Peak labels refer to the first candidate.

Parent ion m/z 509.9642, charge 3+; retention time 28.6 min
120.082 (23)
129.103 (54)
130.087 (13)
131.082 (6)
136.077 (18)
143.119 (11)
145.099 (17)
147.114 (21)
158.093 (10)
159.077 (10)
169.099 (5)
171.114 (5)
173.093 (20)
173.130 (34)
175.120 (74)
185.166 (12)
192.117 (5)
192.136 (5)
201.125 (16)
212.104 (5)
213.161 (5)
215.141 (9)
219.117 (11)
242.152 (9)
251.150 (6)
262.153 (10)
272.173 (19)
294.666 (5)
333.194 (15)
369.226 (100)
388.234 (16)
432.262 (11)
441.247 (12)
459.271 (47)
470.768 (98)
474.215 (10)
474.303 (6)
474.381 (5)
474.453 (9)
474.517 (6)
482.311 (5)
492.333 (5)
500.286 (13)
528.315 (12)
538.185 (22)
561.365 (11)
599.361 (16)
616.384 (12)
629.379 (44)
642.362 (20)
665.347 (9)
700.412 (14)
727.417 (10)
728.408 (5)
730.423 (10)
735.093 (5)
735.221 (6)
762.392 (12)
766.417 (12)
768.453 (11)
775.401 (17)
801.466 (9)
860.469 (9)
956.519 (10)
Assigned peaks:
| m/z | ion |
|---|---|
| 158.093 | y1-NH3 |
| 169.099 | b2-NH3 |
| 175.120 | y1 |
| 242.152 | internal GIA |
| 388.234 | y4 |
| 441.247 | b10-H2O++ |
| 459.271 | y5 |
| 528.315 | b6 |
| 599.361 | b7 |
| 629.379 | y7 |
| 700.412 | y8 |
| 727.417 | b8 |
| 801.466 | y9 |
| 956.519 | b11 |
Best candidate: KGTGIAAQTAGIAAAAR
ID confidence: 0.99
Elemental formula: C64H114N22O21; Precursor mass error: +11.7 ppm; Intensity explained: 27%; Cleavages seen: 9 of 16; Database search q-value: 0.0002; Protein match: Small ribosomal subunit protein uS11m (MRPS11, P82912); Location: 122-138; Organism: Homo sapiens; Neutral mass: 1526.871 Da

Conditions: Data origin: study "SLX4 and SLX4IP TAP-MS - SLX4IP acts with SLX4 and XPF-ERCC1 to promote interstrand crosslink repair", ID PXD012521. The sample under study is from Homo sapiens. Experimental condition: strain: HEK293T; material: cells; treatment: untreated; extract: tandem affinity purification (streptavidin and S-protein beads). The proteins had been digested by trypsin. Instrument: Q Exactive (fragmentation by HCD).